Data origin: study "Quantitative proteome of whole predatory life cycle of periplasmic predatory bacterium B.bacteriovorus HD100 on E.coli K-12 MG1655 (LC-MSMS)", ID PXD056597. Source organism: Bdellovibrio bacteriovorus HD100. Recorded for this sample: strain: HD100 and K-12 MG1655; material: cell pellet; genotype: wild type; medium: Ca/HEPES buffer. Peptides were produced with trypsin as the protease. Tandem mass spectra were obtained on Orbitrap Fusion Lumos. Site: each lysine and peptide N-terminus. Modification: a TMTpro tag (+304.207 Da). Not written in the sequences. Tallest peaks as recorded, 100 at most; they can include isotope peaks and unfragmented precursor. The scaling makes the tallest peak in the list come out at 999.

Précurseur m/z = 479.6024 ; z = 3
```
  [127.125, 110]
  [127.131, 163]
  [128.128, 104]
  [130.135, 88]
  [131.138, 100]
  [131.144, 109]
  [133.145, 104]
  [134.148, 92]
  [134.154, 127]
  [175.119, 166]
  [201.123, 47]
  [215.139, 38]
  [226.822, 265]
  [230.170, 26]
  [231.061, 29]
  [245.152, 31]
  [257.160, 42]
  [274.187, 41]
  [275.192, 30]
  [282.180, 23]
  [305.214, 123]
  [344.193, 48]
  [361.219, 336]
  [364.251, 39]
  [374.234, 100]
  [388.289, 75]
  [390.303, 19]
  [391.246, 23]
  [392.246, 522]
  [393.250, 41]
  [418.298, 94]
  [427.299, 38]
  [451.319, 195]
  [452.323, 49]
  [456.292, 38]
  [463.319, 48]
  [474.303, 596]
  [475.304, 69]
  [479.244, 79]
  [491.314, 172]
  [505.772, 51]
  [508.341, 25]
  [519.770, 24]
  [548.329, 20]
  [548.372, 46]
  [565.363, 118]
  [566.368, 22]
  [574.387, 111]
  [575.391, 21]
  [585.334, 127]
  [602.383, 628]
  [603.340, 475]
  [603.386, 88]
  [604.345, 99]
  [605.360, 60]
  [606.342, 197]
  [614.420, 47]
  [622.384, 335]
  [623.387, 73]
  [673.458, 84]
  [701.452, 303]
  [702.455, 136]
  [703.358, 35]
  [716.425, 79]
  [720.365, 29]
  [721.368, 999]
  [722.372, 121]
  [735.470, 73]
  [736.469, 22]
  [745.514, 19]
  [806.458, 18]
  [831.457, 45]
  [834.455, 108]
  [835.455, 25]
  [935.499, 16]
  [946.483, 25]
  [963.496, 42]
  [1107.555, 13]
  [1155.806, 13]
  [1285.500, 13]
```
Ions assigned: 175.12 (y1), 274.19 (y2), 361.22 (y3), 474.30 (y4), 603.34 (y5), 716.43 (y6), 831.46 (y7), 946.48 (y8), 392.25 (b1), 491.31 (b2), 606.34 (b3), 721.37 (b4), 834.46 (b5), 963.50 (b6), 257.16 (y2-NH3), 344.19 (y3-NH3), 456.29 (y4-H2O), 585.33 (y5-H2O), 703.36 (b4-H2O), 364.25 (a1), 463.32 (a2), 806.46 (a5), 935.50 (a6), 201.12 (internal LS), 231.06 (internal DD), 305.21 (cleaved tag), 127.13 (tag reporter), 127.13 (tag reporter), 128.13 (tag reporter), 130.14 (tag reporter), 131.14 (tag reporter), 131.14 (tag reporter), 133.15 (tag reporter), 134.15 (tag reporter), 134.15 (tag reporter), 393.25 (b1 isotope), 475.30 (y4 isotope), 604.35 (y5 isotope), 722.37 (b4 isotope), 835.46 (b5 isotope)
ID: SVDDLELSVR 99%
Bonds covered: 9 of 9
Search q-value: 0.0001
Species: Bdellovibrio bacteriovorus
Precursor neutral mass: 1435.785 Da
Order not fixed by the main ion series: none